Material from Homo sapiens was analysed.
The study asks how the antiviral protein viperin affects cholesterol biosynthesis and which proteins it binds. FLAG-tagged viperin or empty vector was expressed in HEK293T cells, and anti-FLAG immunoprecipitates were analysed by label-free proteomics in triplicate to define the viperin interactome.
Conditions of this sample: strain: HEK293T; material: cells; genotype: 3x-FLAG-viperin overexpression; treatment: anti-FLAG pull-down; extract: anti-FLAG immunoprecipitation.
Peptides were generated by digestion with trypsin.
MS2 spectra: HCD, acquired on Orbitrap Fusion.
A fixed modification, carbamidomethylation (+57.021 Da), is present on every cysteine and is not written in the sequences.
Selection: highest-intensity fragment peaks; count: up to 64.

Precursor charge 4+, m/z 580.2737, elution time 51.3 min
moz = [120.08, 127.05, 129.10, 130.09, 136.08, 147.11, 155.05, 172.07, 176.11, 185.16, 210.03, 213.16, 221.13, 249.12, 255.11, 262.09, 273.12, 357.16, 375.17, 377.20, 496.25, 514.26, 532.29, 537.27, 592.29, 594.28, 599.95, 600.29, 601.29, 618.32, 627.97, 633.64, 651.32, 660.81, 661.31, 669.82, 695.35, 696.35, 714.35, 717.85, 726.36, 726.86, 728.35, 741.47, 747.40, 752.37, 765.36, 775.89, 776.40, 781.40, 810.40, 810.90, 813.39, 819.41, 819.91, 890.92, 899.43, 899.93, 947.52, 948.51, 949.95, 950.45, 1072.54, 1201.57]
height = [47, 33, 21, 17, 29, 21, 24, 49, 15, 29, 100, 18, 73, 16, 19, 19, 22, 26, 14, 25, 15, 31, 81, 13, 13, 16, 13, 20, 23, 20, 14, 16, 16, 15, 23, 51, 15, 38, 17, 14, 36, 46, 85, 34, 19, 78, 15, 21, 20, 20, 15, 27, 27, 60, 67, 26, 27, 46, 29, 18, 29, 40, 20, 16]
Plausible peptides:
1. GNTFTCSVLHEGLHNHHTEK 0.99
Mods: only the fixed ones
Formula: C98H148N32O32S
Calculated mass: 2317.0658 Da
Error: -0.1 ppm
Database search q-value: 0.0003
Assigned peaks: 120.08 F immonium, 129.10 y1-H2O, 130.09 y1-NH3, 147.11 y1, 155.05 b2-NH3, 172.07 b2, 249.12 y4-NH3^2, 255.11 b3-H2O, 273.12 b3, 377.20 y3, 496.25 y4-H2O, 514.26 y4, 592.29 y10-H2O^2, 599.95 y15^3, 600.29 y15^3 13C, 601.29 y10^2, 633.64 y16^3, 651.32 y5, 660.81 y11-H2O^2, 661.31 y11-NH3^2, 669.82 y11^2, 717.85 y12-NH3^2, 726.36 y12^2, 726.86 y12^2 13C, 765.36 y6, 775.89 y13^2, 810.40 y14-H2O^2, 810.90 y14-NH3^2, 819.41 y14^2, 819.91 y14^2 13C, 890.92 y15-NH3^2, 899.43 y15^2, 899.93 y15^2 13C, 949.95 y16^2, 950.45 y16^2 13C, 1072.54 y9, 1201.57 y10